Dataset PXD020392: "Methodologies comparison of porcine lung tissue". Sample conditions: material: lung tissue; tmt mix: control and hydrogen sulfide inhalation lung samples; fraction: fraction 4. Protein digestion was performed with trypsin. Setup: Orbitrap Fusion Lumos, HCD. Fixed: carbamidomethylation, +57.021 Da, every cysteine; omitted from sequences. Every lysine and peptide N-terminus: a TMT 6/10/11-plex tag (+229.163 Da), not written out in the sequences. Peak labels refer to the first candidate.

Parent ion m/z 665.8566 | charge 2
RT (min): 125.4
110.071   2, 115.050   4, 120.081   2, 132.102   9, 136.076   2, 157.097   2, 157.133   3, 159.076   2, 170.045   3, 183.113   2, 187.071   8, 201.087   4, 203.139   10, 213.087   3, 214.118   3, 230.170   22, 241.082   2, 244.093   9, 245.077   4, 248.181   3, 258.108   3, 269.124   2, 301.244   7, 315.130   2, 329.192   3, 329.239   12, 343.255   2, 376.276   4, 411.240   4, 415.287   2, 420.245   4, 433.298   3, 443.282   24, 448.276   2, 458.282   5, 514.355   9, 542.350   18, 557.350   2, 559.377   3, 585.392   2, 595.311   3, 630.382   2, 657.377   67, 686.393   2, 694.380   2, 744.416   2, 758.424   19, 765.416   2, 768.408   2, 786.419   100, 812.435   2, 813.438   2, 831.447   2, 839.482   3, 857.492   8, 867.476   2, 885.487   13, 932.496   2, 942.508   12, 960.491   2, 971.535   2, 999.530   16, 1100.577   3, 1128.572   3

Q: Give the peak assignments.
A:
  115.050 int. GG
  132.102 y1
  157.097 int. VG
  159.076 int. GE-28
  187.071 int. GE
  201.087 int. EA
  203.139 y2
  214.118 int. NV
  230.170 cleaved tag
  244.093 int. GGE
  245.077 int. DE
  258.108 int. GEA
  301.244 a1
  315.130 int. GGEA
  329.239 b1
  415.287 a2
  443.282 b2
  514.355 a3
  542.350 b3
  657.377 b4
  758.424 a5
  768.408 b5-18
  786.419 b5
  857.492 a6
  867.476 b6-18
  885.487 b6
  942.508 b7
  971.535 a8
  999.530 b8
  1100.577 a9
  1128.572 b9

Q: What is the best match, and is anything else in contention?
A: VNVDEVGGEAL (confidence 0.99)

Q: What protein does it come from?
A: Hemoglobin subunit beta (HBB, P02067), residues 19 to 29 (not unique: other genes encoding it, 9).

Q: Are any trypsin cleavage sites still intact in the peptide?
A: Missed sites: 0.

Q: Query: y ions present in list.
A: y1 and y2.